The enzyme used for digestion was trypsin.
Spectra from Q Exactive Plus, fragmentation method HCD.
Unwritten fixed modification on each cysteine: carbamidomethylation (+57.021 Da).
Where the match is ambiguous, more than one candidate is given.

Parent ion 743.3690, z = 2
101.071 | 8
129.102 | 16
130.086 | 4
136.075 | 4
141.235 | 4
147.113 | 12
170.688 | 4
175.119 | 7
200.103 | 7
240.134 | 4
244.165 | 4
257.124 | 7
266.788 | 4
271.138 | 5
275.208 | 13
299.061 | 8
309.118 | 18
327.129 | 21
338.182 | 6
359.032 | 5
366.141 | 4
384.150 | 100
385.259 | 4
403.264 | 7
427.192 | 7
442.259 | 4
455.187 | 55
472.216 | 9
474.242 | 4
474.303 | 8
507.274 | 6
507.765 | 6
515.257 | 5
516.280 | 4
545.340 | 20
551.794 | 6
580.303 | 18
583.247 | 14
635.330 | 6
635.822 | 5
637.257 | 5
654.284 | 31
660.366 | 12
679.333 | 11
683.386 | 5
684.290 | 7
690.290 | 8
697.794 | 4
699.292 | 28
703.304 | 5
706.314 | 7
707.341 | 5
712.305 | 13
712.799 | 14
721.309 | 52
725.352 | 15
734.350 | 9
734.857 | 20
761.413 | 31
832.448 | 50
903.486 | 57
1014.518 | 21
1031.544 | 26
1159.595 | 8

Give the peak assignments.
147.113 [y1], 275.208 [y2], 403.264 [y3], 474.303 [y4], 545.340 [y5], 660.366 [y6], 761.413 [y7], 832.448 [y8], 903.486 [y9], 1031.544 [y10], 516.280 [y10²⁺], 551.794 [y11²⁺], 1159.595 [y12], 580.303 [y12²⁺], 327.129 [b3], 384.150 [b4], 455.187 [b5], 583.247 [b6], 654.284 [b7], 129.102 [y1-H2O], 130.086 [y1-NH3], 1014.518 [y10-NH3], 507.274 [y10-H2O²⁺], 507.765 [y10-NH3²⁺], 635.330 [y13-H2O²⁺], 635.822 [y13-NH3²⁺], 679.333 [y14-NH3²⁺], 309.118 [b3-H2O], 366.141 [b4-H2O], 637.257 [b7-NH3], 427.192 [a5], 734.857 [precursor-NH3²⁺], 200.103 [AQ internal], 257.124 [QGA internal], 271.138 [AQA internal], 101.071 [imm Q]

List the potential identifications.
[Gln->pyro-Glu]-QSQGAQAATDAAQKK, 99%

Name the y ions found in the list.
y1, y2, y3, y4, y5, y6, y7, y8, y9, y10, y11 and y12.

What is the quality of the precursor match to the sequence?
From the calculated m/z, 743.3682, an error of +1.0 ppm follows.

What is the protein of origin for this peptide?
NAD(P)-binding domain-containing protein (AXG93_1712s1040, A0A176W156), residues 470 to 484 (not unique: other genes encoding it, 1).

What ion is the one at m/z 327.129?
Identity of m/z 327.129: b3 - the first 3 residues (QSQ), charge 1+.